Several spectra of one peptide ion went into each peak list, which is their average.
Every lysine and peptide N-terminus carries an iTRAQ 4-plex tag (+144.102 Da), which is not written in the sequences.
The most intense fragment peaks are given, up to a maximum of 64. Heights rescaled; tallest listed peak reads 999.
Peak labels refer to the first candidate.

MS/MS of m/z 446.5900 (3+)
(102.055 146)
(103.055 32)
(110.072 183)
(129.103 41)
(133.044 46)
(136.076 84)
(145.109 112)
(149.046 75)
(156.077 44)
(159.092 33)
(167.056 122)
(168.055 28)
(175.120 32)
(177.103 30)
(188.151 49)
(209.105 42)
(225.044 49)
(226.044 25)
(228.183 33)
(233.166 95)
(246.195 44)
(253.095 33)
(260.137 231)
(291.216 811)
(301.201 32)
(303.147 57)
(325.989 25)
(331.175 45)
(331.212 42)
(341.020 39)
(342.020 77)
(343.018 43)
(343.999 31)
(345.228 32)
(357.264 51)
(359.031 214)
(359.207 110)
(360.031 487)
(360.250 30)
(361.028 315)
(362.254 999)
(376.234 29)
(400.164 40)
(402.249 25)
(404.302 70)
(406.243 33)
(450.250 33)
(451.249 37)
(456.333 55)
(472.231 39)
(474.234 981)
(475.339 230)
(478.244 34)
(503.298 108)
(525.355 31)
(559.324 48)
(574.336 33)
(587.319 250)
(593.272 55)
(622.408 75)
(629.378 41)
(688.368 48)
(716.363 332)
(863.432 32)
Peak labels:
102.055  imm E
145.109  cleaved tag
260.137  b1
291.216  y1
331.212  a2
345.228  y2-NH3
359.207  b2
362.254  y2
376.234  y5^2
474.234  b3
475.339  y3
559.324  a4
587.319  b4
622.408  y4
688.368  a5
716.363  b5
863.432  b6
Hits:
1) DVDLEFLAK: near certain
Elemental formula: C56[13C]6H100N12[15N]2O18 | Explained intensity: 59% | Backbone bonds with an ion: 8 of 8 | Residues whose order the peaks leave open: none

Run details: The sample was sourced from Plasmodium falciparum. Fragmentation used: HCD.